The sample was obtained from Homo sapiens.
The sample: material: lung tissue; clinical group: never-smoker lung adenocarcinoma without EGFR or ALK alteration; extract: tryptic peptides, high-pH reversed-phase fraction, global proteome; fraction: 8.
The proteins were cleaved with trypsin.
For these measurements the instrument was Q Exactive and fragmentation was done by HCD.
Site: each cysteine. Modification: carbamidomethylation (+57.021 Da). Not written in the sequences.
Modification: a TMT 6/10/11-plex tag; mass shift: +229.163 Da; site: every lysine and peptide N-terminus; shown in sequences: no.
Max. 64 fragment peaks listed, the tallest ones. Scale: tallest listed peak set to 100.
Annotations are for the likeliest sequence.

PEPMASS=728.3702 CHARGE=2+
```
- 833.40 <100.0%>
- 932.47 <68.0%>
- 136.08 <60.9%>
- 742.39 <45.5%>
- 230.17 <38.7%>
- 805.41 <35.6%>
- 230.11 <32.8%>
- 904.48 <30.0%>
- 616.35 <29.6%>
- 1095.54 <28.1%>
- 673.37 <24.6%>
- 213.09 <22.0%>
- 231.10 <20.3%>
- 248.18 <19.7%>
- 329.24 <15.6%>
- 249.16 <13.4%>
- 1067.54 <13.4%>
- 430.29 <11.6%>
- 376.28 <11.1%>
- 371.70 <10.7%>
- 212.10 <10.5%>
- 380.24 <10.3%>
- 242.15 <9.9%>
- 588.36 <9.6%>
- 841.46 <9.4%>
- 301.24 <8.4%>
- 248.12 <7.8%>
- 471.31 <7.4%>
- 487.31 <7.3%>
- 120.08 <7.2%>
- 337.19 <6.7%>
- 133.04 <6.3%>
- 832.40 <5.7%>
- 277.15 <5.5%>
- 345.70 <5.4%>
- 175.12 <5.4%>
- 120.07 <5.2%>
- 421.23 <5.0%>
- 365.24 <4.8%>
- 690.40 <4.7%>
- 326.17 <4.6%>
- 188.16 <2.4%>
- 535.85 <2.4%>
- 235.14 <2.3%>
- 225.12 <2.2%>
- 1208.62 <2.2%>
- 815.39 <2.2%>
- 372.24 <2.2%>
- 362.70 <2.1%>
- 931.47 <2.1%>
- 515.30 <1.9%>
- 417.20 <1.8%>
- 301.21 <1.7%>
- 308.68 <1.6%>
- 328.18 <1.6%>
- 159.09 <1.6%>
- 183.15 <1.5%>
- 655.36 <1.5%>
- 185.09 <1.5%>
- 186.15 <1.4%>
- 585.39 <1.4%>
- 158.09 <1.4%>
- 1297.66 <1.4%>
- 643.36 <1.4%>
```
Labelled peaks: {"y1 +T": 120.07, "y2 +Q": 248.12, "b1 +V": 329.24, "b2 +T": 430.29, "b3 +G": 487.31, "b4 +E": 616.35, "b5 +G": 673.37, "b6 +C": 833.40, "b7 +V": 932.47, "b8 +Y": 1095.54, "b9 +L": 1208.62, "y2-H2O": 230.11, "y2-NH3": 231.10, "b5-H2O": 655.36, "b6-H2O": 815.39, "a1": 301.24, "a4": 588.36, "a6": 805.41, "a7": 904.48, "a8": 1067.54, "internal LQ": 242.15, "internal YL-CO": 249.16, "internal YL": 277.15, "immonium C(cam)": 133.04, "immonium Y": 136.08, "cleaved tag": 230.17}
Hits:
* VTGEGCVYLQT: firm
PTMs: only the fixed ones
Elemental formula: C60[13C]4H103N14[15N]O21S
Theoretical neutral mass: 1454.7278 Da
Error: -1.4 ppm
Explained intensity: 72%
Bonds covered: 10 of 10
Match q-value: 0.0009
Observed mass: 1454.726 Da
Termini: one end was not made by the enzyme
Residues whose order the peaks leave open: none